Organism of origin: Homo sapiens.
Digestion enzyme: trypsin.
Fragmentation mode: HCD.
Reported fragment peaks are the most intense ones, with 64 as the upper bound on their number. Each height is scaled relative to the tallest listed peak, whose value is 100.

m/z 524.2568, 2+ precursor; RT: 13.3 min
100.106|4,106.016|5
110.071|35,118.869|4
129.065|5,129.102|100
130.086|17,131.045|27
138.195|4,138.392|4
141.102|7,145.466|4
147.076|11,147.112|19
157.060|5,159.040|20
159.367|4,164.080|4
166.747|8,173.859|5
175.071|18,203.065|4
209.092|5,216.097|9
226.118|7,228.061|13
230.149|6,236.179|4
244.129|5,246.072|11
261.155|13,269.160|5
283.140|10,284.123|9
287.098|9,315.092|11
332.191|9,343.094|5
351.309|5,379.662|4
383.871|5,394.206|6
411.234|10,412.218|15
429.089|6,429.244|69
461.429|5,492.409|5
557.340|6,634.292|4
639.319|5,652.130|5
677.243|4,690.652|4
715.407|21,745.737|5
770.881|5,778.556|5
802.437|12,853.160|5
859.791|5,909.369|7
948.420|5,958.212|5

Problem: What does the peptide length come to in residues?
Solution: Residues: 10.

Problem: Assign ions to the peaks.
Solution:
| m/z | ion |
|---|---|
| 129.10 | y1-H2O |
| 130.09 | y1-NH3 |
| 131.05 | a1 |
| 147.11 | y1 |
| 159.04 | b1 |
| 228.06 | b2-H2O |
| 244.13 | y2-NH3 |
| 246.07 | b2 |
| 261.16 | y2 |
| 283.14 | internal PAN |
| 315.09 | b3-H2O |
| 332.19 | y3 |
| 411.23 | y4-H2O |
| 412.22 | y4-NH3 |
| 429.24 | y4 |
| 557.34 | y5 |
| 715.41 | y7 |
| 802.44 | y8 |

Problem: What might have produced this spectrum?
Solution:
#1 (carb)-DSSGTKPANK	0.99

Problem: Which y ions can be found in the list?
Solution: y1, y2, y3, y4, y5, y7 and y8.

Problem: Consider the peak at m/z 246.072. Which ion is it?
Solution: What appears at m/z 246.072 is b2, namely the first 2 residues (DS), charge 1+.

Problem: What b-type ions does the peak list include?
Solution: b1 and b2.